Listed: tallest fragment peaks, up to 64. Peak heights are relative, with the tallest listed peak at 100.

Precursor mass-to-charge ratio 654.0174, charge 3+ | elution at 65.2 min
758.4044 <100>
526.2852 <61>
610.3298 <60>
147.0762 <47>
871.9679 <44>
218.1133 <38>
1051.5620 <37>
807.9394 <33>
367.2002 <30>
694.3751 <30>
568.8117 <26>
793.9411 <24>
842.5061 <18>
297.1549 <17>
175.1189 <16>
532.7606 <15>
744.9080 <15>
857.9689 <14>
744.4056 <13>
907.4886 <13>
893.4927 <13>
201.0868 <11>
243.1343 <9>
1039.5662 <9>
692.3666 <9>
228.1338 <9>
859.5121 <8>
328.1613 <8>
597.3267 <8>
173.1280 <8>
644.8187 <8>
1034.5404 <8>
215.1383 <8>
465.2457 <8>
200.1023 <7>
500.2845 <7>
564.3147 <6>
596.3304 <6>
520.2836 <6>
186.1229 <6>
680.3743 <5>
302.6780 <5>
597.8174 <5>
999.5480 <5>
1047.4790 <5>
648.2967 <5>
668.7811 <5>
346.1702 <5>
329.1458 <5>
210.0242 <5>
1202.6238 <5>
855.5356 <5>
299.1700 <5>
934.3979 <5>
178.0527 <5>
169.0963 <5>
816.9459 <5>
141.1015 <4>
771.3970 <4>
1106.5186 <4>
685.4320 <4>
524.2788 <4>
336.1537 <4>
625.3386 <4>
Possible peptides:
- GLRPREVQDPAPAQVQAQ: 90%
Molecular formula: C83H138N28O27; Precursor error: +0.9 ppm; Cleavages seen: 7 of 17; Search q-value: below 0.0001; Stretches of unproven order: G1-D9, P10-A11, P12-A13
Marked peaks:
758.4044 <100> [b14^2]
526.2852 <61> [b9^2]
610.3298 <60> [b11^2]
147.0762 <47> [y1]
871.9679 <44> [b16^2]
218.1133 <38> [y2]
1051.5620 <37> [b9]
807.9394 <33> [b15^2]
367.2002 <30> [n/a]
694.3751 <30> [b13^2]
568.8117 <26> [n/a]
793.9411 <24> [n/a]
842.5061 <18> [n/a]
297.1549 <17> [internal PAQ]
175.1189 <16> [n/a]
532.7606 <15> [n/a]
744.9080 <15> [n/a]
857.9689 <14> [n/a]
744.4056 <13> [n/a]
907.4886 <13> [b17^2]
893.4927 <13> [n/a]
201.0868 <11> [y2-NH3]
243.1343 <9> [n/a]
1039.5662 <9> [n/a]
692.3666 <9> [n/a]
228.1338 <9> [internal VQ]
859.5121 <8> [n/a]
328.1613 <8> [y3-H2O]
597.3267 <8> [n/a]
173.1280 <8> [n/a]
644.8187 <8> [n/a]
1034.5404 <8> [b9-NH3]
215.1383 <8> [n/a]
465.2457 <8> [internal PAPAQ]
200.1023 <7> [y2-H2O]
500.2845 <7> [n/a]
564.3147 <6> [internal PAPAQV]
596.3304 <6> [n/a]
520.2836 <6> [n/a]
186.1229 <6> [n/a]
680.3743 <5> [n/a]
302.6780 <5> [n/a]
597.8174 <5> [n/a]
999.5480 <5> [n/a]
1047.4790 <5> [n/a]
648.2967 <5> [n/a]
668.7811 <5> [n/a]
346.1702 <5> [y3]
329.1458 <5> [y3-NH3]
210.0242 <5> [n/a]
1202.6238 <5> [b11-NH3]
855.5356 <5> [n/a]
299.1700 <5> [internal AQV]
934.3979 <5> [n/a]
178.0527 <5> [n/a]
169.0963 <5> [internal PA]
816.9459 <5> [n/a]
141.1015 <4> [internal PA-CO]
771.3970 <4> [n/a]
1106.5186 <4> [n/a]
685.4320 <4> [n/a]
524.2788 <4> [internal PAQVQ]
336.1537 <4> [n/a]
625.3386 <4> [n/a]

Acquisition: Species listed for the study: Homo sapiens and Mus musculus. Digested with trypsin. Measurements were performed with Q Exactive as the instrument.